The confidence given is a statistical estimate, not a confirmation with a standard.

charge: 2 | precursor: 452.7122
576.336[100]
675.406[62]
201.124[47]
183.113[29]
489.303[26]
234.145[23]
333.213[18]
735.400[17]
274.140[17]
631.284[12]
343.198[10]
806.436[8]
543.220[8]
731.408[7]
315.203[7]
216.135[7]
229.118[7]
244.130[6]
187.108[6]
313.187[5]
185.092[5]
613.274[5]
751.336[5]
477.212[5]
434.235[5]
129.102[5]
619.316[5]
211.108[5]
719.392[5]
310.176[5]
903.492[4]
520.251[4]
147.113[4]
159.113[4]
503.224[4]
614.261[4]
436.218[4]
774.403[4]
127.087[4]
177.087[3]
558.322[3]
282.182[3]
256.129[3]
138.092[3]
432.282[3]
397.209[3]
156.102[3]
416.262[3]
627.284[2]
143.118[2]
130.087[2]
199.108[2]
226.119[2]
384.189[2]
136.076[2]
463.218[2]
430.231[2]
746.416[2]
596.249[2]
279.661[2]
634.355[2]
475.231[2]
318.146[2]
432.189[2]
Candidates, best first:
1. GPYGGAQPSA (fairly confident, 90%)
Mods: none; Monoisotopic mass: 903.4086 Da; Bond coverage: 5 of 9; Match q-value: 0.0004; From protein: RNA-binding protein 14 (RBM14, Q96PK6); Protein positions: 303-312; Measured neutral mass: 903.410 Da
Ion assignments:
127.087	a2
136.076	imm(Y)
177.087	y2
256.129	y3-H2O
274.140	y3
318.146	b3
384.189	y4-H2O
432.189	b5
475.231	a6
503.224	b6
613.274	b7-H2O
614.261	b7-NH3
631.284	b7
Likely also present: EVVSGVVSK, 2+, precursor 452.26. Ions: y1 147.113, b2 229.118, y2 234.145, y3 333.213, y4 432.282, y5 489.303, y6 576.336, y7 675.406

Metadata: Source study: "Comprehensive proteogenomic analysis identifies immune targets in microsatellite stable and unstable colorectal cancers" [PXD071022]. The sample was prepared from Homo sapiens. Sample conditions: material: primary tumor tissue (colon); clinical group: colorectal adenocarcinoma; extract: HLA class I peptides (W6/32 immunoprecipitation). The analysis was done without digesting the sample with a protease. MS/MS acquired on Orbitrap Ascend.